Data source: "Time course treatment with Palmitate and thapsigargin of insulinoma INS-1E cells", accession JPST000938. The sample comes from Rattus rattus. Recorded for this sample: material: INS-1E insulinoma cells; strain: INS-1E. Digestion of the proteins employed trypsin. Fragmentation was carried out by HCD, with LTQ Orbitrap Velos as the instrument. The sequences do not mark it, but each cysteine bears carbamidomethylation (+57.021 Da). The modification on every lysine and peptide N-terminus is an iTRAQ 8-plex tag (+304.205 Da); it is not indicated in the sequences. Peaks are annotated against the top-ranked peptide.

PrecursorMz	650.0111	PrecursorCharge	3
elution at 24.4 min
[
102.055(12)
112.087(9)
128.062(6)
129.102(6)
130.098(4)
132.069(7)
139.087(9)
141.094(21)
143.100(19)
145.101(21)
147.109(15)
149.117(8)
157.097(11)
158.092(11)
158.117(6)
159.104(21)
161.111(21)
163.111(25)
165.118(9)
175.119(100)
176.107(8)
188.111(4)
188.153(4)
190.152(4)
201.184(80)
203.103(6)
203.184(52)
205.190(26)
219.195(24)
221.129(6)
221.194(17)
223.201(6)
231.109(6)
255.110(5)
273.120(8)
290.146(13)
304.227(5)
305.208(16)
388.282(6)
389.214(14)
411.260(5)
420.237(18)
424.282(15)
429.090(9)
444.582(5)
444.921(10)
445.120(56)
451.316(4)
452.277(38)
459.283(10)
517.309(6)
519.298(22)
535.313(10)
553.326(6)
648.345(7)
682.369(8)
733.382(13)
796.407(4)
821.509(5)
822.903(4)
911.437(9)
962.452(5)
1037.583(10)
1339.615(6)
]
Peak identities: 175.119: y1; 290.146: y2; 389.214: y3; 821.509: y4; 411.260: y4++; 1037.583: y6; 519.298: y6++; 452.277: b1; 553.326: b2; 682.369: b3; 796.407: b4; 911.437: b5; 158.092: y1-NH3; 273.120: y2-NH3; 535.313: b2-H2O; 424.282: a1; 102.055: immonium E; 112.087: immonium R-NH3; 305.208: intact tag
Putative peptide: FTENDSEKVDR (99%)
Molecular formula: C69[13C]14H134N22[15N]2O29; Error: -2.3 ppm; Explained intensity: 34%; Bonds covered: 9 of 10; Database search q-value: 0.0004; Residues whose order the peaks leave open: S6-E7